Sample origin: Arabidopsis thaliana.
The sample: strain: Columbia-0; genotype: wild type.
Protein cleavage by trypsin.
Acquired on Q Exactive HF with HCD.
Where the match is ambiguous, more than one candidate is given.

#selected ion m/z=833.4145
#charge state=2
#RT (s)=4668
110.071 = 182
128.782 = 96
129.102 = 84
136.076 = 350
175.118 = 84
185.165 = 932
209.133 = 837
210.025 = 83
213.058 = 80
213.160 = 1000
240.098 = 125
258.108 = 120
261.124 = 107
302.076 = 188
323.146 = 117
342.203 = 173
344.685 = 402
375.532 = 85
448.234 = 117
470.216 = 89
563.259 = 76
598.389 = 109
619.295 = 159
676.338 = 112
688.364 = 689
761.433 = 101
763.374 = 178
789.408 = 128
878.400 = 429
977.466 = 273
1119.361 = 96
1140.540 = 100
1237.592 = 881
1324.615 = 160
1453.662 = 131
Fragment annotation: {"y1 +R": 175.118, "y3 +W[+15.9949]A": 448.234, "y4 +D": 563.259, "y5 +I": 676.338, "y6 +S": 763.374, "y7 +D": 878.400, "y8 +V": 977.466, "y9 +Y": 1140.540, "y10 +P": 1237.592, "y10++": 619.295, "y11 +S": 1324.615, "y12 +E": 1453.662, "b2 +LV": 213.160, "b3 +E": 342.203, "a2": 185.165, "internal PY": 261.124, "immonium Y": 136.076}
Matches:
1. LVESPYVDSIDW[+15.9949]AR: 75%
Measured neutral mass: 1664.814 Da